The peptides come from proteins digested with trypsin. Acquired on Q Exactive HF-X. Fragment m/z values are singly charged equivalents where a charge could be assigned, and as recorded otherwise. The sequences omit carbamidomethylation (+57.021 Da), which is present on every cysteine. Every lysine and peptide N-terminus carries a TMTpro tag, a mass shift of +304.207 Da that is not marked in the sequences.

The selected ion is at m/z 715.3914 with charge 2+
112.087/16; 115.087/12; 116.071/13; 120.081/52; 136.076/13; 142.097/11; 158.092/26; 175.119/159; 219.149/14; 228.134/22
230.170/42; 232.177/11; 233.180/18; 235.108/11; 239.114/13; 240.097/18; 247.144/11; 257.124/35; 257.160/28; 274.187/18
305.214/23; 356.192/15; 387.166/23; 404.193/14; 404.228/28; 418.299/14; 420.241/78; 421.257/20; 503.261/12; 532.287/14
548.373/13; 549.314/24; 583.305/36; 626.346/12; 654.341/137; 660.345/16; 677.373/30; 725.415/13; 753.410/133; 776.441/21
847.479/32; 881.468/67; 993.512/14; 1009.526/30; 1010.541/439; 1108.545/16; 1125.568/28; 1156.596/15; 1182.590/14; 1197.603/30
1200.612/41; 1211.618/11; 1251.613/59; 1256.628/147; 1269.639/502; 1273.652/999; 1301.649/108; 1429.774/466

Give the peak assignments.
175.119 y1; 274.187 y2; 421.257 y3; 549.314 y4; 677.373 y5; 776.441 y6; 847.479 y7; 1010.541 y8; 420.241 b1; 583.305 b2; 654.341 b3; 753.410 b4; 881.468 b5; 1009.526 b6; 1156.596 b7; 158.092 y1-NH3; 257.160 y2-NH3; 404.228 y3-NH3; 532.287 y4-NH3; 660.345 y5-NH3; 993.512 y8-NH3; 626.346 a3; 725.415 a4; 1429.774 p; 356.192 VQQ internal; 404.193 QQF internal; 503.261 VQQF internal; 112.087 immonium R-NH3; 120.081 immonium F; 136.076 immonium Y; 305.214 intact tag

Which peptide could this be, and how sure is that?
1. DYAVQQFVR, probability 0.99

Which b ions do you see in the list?
b1, b2, b3, b4, b5, b6 and b7.